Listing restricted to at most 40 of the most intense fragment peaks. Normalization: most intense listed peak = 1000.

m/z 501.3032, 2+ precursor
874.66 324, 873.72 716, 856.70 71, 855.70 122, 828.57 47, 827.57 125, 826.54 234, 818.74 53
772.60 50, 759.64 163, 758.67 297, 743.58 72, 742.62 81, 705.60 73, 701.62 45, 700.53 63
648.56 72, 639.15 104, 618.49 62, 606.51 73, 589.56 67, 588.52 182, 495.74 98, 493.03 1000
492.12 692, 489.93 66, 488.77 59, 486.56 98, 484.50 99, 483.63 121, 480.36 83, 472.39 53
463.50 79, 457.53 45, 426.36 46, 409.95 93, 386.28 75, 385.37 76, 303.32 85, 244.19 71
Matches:
* KDGITINLK - confident, 99%
Monoisotopic mass: 1000.5917 Da | Precursor error: +0.2 ppm | Intensity explained: 44% | Cleavages seen: 5 of 8 | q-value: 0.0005 | Precursor neutral mass: 1000.592 Da | Order not fixed by the main ion series: G3-I4, T5-N7
Peak identities: 873.72 -> y8, 492.12 -> precursor-H2O^2+, 874.66 -> y8 13C, 758.67 -> y7, 588.52 -> y5, 759.64 -> y7 13C, 855.70 -> b8, 742.62 -> b7, 589.56 -> y5 13C

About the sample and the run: Species of origin: Selaginella moellendorffii. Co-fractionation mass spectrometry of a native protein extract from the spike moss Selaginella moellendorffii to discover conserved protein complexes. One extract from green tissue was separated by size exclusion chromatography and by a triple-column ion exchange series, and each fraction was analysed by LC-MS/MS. Sample conditions: run type: fraction series; material: green tissue; extract: native protein extract, size exclusion chromatography; fraction: SEC fraction 20. Cleavage enzyme: trypsin. MS instrument: Orbitrap Fusion Lumos. Fragment tolerance: 0.5 m/z.